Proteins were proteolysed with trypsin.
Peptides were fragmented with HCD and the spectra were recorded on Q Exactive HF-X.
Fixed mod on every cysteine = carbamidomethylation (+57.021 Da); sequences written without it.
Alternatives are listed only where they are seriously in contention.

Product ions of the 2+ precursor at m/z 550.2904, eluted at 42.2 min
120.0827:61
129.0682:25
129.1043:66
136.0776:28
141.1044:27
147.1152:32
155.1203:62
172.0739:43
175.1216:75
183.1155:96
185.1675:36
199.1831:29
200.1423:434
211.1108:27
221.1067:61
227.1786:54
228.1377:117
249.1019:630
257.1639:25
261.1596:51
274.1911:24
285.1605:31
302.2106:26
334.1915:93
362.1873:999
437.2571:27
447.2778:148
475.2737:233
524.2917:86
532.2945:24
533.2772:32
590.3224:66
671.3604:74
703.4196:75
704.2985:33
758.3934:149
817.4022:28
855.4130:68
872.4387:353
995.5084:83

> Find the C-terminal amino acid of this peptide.
R = arginine.

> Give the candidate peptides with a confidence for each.
1. NLNSFSYVR 99%

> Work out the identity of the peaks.
imm(F) 120.0827 | imm(Y) 136.0776 | y1 175.1216 | a2 200.1423 | b2-NH3 211.1108 | b2 228.1377 | y2-NH3 257.1639 | y2 274.1911 | y3 437.2571 | y4 524.2917 | y5 671.3604 | y6 758.3934 | y7-NH3 855.4130 | y7 872.4387

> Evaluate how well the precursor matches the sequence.
Using the theoretical m/z of 550.2802, one obtains an error of +18.6 ppm.

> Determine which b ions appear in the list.
b2.